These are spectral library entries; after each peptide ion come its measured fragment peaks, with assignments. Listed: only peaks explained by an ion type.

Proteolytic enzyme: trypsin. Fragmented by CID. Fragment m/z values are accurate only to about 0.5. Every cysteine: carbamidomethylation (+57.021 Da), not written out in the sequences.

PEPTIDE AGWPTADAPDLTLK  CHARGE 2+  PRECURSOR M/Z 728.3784
315.0 48 b3
562.1 89 y11-H2O^2
566.0 43 b6-H2O
571.3 999 y11^2
584.1 75 b6
585.2 30 b6 iso1
664.2 188 y12^2
686.1 64 y6
699.2 52 b7
719.0 86 parent-H2O^2
757.2 70 y7
770.2 41 b8
872.2 91 y8
943.2 48 y9
944.2 35 y9 iso1
1141.2 204 y11
1142.2 116 y11 iso1
Confidence: 0.99

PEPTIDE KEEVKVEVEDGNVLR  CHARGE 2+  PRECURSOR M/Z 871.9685
486.1 344 b4
558.2 636 y5
798.9 423 y14-H2O^2
807.9 999 y14^2
842.2 647 b7
901.1 515 y8
1030.2 890 y9
1031.0 519 y9 iso1
1052.4 330 b9-H2O
1070.2 473 b9
1129.3 574 y10
1185.2 400 b10
Confidence: 0.99